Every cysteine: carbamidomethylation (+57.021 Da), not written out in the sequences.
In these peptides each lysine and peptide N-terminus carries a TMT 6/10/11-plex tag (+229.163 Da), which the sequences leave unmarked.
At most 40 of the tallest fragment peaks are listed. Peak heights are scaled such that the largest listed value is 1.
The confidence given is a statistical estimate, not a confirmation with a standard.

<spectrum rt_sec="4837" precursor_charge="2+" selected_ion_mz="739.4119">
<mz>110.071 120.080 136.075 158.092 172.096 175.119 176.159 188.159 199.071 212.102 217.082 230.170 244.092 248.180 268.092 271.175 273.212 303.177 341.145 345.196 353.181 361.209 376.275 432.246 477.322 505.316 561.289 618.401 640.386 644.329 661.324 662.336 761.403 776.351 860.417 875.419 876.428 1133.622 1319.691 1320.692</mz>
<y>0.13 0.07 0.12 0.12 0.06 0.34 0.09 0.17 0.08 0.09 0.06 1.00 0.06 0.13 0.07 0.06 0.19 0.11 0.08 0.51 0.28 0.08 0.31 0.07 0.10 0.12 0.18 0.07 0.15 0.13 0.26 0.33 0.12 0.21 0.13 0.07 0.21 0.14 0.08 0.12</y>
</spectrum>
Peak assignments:
m/z 376.28: y1 +K
m/z 505.32: y2 +E
m/z 618.40: y3 +I
m/z 1133.62: y8
m/z 345.20: b1 +D
m/z 661.32: b4 +GVC
m/z 860.42: b6 +AQ
m/z 230.17: tag ion
Match: DGVCAQIEK [35%] or N[Deamidated]GLSEEIEK [25%]
Different peptides fit this precursor.

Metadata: organism=Homo sapiens. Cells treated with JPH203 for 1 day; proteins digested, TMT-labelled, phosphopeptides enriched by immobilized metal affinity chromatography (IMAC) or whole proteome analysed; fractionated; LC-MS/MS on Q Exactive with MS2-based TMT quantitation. Sample conditions: strain: KKU-213; material: biliary tract cancer cells; extract: whole proteome. The digest was prepared with trypsin. Data were collected on Q Exactive.